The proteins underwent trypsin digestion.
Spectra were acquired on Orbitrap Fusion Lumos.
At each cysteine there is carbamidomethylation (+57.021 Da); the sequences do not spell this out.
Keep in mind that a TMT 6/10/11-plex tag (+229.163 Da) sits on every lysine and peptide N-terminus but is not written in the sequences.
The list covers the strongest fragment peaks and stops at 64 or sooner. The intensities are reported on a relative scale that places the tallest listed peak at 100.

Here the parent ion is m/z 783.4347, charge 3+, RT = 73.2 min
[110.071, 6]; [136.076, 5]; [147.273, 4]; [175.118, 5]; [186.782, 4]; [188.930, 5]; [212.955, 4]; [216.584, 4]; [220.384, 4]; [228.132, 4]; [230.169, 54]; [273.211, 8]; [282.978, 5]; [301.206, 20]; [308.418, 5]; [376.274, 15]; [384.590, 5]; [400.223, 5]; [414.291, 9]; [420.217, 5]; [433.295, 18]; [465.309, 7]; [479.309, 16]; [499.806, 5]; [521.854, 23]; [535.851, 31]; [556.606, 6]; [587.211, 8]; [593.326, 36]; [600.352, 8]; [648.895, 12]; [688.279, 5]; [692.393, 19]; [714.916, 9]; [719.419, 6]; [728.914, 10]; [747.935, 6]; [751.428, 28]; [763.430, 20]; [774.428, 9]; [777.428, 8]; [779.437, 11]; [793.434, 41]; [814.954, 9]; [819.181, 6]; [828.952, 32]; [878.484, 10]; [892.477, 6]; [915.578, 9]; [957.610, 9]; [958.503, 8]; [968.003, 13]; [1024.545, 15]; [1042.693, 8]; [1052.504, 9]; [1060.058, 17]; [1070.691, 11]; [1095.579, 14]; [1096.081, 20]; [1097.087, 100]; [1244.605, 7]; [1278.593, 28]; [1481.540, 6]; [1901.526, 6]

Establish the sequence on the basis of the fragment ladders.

For precursor m/z 783.4347 and charge 3+: neutral mass 2347.282 Da.

y ions, from the C-terminus, starting at water plus a proton (19.018):
y1 376.274: +357.256 = K(+229.16)
y2 433.295: +57.021 = G
y3 593.326: +160.031 = C(+57.02)
y4 692.393: +99.067 = V
y5 763.430: +71.037 = A
y6 892.477: +129.047 = E
y7 1052.504: +160.027 = C(+57.02)
y9 1278.593: +226.089 = maybe E + P; order not shown
What is left from the last y ion to MH+: 1069.70 = residues not identified by this step

b ions: N-terminus first, starting mass one proton (1.007):
b1 301.206: +300.199 = A with the terminal +229.16
b2 414.291: +113.085 = L/I
b 600.352: +186.061 = maybe W, or A + D, or E + G; order not shown
b 957.610: +357.258 = K(+229.16)
b 1070.691: +113.081 = L/I

From these steps alone: AL[186.061 Da]KL[226.089 Da]CEAVCGK. I and L are not distinguished.

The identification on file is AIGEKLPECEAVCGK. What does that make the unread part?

The gap of 186.061 is GE, calculated 186.064.
The gap of 226.089 is PE, calculated 226.095.
Peptide mass: 2347.285 Da (calculated).

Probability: 99%
Fragment assignments: [(230.169, "intact tag"), (273.211, "a1"), (301.206, "b1"), (376.274, "y1"), (414.291, "b2"), (433.295, "y2"), (479.309, "b5^2+"), (535.851, "b6^2+"), (587.211, "PECEA internal"), (593.326, "y3"), (600.352, "b4"), (648.895, "b8^2+"), (692.393, "y4"), (728.914, "b9^2+"), (763.430, "y5"), (777.428, "precursor-H2O^3+"), (793.434, "b10^2+"), (828.952, "b11^2+"), (878.484, "b12^2+"), (892.477, "y6"), (957.610, "b5"), (958.503, "b13^2+"), (968.003, "y13^2+"), (1024.545, "y14^2+"), (1042.693, "a6"), (1052.504, "y7"), (1070.691, "b6"), (1278.593, "y9")]